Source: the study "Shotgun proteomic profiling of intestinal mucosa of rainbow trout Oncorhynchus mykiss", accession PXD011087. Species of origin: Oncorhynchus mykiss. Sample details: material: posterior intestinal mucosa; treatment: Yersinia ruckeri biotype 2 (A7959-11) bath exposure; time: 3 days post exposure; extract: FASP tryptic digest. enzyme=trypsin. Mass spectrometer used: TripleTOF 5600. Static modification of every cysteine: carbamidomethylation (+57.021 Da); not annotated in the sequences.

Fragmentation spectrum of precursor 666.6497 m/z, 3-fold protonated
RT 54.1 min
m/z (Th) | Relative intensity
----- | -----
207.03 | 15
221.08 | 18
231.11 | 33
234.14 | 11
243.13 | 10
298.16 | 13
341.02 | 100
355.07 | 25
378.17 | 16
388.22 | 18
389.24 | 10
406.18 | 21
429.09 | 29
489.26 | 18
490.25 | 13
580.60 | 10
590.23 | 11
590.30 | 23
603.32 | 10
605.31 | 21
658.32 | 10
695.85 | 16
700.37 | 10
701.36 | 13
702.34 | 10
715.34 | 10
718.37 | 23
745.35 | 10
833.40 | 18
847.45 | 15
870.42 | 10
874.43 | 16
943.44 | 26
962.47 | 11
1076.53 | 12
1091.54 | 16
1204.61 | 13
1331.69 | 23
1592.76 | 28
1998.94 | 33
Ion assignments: [(234.14, "y_2"), (388.22, "y_4"), (489.26, "y_5"), (718.37, "y_7"), (833.40, "y_8"), (1076.53, "y_10"), (1204.61, "y_11"), (695.85, "y_12++"), (1592.76, "y_14"), (870.42, "y_15++"), (406.18, "b_3"), (700.37, "y_7-H2O"), (590.23, "b_5-H2O"), (231.11, "a_2")]
Proposed peptide: (-17.03)-QFFSDWKDKDQTTGPSK (0.99)
Modifications: cyclisation to pyroglutamate on the N-terminus; Calculated mass: 1996.9167 Da; Share of listed intensity explained: 32%; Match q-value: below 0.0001; Precursor neutral mass: 1996.927 Da; Order not shown by the fragments: Q1-F2, S4-D5, D8-K9, Q11-T12, G14-P15, S16-K17